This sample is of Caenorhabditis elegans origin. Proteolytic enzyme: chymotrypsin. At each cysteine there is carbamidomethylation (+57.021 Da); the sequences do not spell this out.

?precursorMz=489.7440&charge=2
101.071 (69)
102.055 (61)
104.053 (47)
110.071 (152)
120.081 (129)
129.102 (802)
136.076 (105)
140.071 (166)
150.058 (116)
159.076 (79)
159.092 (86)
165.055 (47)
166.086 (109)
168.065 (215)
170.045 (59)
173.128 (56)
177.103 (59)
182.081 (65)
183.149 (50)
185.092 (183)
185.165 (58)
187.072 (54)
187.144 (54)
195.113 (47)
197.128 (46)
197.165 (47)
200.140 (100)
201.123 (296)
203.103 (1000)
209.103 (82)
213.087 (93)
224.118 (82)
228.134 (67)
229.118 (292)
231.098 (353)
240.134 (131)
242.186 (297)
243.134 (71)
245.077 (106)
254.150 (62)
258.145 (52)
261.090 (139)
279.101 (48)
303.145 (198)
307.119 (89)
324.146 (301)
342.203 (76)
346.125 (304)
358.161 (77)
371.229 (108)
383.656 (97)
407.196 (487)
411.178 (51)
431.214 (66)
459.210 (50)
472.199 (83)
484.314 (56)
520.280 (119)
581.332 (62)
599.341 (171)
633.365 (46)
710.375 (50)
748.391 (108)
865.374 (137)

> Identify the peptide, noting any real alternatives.
TEDIIKEM, secure

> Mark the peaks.
mz,ion
150.058,y1
279.101,y2
407.196,y3
520.280,y4
633.365,y5
748.391,y6
231.098,b2
346.125,b3
459.210,b4
261.090,y2-H2O
213.087,b2-H2O
203.103,a2
431.214,a4
342.203,int. DII
358.161,int. EDI
371.229,int. IKE
484.314,int. IIKE
102.055,E immonium
104.053,M immonium

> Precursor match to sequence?
theoretical_mz=489.7443; error=-0.5 ppm.

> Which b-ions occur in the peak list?
b2, b3 and b4.

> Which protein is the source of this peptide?
Malic enzyme (men-1, Q9U296), residues 426 to 433.

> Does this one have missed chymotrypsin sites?
No missed sites.